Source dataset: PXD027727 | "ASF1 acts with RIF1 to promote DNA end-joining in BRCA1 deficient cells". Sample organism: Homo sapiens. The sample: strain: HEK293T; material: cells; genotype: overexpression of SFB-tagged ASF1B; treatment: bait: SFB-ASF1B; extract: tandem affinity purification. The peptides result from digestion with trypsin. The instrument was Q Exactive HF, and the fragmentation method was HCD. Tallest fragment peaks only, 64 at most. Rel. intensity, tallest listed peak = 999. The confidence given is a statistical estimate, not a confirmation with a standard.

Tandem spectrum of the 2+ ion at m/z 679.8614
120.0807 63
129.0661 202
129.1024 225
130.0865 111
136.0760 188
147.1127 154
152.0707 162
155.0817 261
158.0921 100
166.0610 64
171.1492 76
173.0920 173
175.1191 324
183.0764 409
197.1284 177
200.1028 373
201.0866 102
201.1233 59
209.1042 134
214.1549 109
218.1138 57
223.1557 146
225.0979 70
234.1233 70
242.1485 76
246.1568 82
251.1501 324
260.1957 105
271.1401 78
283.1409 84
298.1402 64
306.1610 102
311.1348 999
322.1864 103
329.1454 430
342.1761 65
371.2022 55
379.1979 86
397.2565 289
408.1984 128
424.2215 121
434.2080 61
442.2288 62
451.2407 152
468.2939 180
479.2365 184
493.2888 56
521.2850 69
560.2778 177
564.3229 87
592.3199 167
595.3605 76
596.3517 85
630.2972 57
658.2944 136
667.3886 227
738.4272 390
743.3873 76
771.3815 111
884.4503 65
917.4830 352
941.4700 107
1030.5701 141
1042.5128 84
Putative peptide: unidentified
Neutral mass: 1357.708 Da